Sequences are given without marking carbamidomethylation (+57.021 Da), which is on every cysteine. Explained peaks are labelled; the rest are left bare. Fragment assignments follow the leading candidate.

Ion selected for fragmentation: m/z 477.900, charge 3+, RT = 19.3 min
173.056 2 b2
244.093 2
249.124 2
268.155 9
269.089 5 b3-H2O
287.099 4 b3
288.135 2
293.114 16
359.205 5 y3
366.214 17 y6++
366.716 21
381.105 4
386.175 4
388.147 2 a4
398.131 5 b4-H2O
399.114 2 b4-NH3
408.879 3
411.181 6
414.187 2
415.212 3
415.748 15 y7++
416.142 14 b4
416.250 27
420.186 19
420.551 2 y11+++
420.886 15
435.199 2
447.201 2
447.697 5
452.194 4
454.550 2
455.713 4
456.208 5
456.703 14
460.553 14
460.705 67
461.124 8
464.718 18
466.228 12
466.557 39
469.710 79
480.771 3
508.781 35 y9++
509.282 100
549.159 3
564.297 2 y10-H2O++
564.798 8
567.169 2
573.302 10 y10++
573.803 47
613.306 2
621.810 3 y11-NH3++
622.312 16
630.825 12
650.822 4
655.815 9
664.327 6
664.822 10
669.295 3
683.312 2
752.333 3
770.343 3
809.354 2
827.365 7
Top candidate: DGNEGEVPFKPSR, 99%
Monoisotopic mass: 1430.6790 Da | Explained intensity: 16% | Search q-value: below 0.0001 | From protein: Aconitate hydratase A (acnA, P63433) | Location: 73-85 | Protein's organism: Staphylococcus aureus | Measured neutral mass: 1430.678 Da

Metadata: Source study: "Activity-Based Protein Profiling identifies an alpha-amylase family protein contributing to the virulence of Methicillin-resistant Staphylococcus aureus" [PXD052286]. The sample is from Staphylococcus aureus. Experimental condition: strain: USA300 JE2; material: cells; medium: tryptic soy agar with 100 mM MgCl2; time: 24 h growth; extract: streptavidin enrichment of probe-labelled proteins. The digesting enzyme was trypsin. Peptides were fragmented with CID and the spectra were recorded on LTQ Orbitrap.